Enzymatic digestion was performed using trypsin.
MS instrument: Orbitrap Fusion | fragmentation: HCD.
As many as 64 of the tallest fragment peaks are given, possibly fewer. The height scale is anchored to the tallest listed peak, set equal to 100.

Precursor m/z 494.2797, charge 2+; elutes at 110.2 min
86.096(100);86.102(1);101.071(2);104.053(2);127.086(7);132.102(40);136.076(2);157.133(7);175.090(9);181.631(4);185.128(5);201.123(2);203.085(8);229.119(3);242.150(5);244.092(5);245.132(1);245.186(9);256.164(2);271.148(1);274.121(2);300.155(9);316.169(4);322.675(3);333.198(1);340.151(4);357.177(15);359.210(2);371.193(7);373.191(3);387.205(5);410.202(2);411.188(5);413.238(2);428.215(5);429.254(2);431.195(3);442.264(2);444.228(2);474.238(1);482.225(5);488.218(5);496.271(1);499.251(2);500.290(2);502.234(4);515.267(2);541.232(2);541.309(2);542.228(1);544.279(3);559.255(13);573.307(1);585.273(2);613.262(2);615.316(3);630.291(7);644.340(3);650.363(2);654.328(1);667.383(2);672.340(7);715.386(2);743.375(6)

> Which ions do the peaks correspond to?
86.096 is imm. L/I; 101.071 is imm. Q; 104.053 is imm. M; 132.102 is y1; 157.133 is int(IA-CO); 175.090 is a2; 185.128 is int(IA); 201.123 is int(DI-CO); 203.085 is b2; 229.119 is int(DI); 242.150 is int(LQ); 244.092 is int(QD); 245.132 is int(ML); 245.186 is y2; 300.155 is int(DIA); 316.169 is b3; 357.177 is int(LQD); 373.191 is int(MLQ); 413.238 is int(DIAI); 428.215 is int(QDIA); 444.228 is b4; 488.218 is int(MLQD); 542.228 is b5-NH3; 559.255 is b5; 644.340 is a6; 654.328 is b6-H2O; 672.340 is b6; 715.386 is a7; 743.375 is b7

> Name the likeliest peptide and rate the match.
AMLQDIAIL [high]

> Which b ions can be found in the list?
b2, b3, b4, b5, b6 and b7.

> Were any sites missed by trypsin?
It has none.

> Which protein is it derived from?
Chaperonin 60 subunit alpha 1, chloroplastic (CPN60A1, P21238), residues 331 to 339 (not unique: other genes encoding it, 1).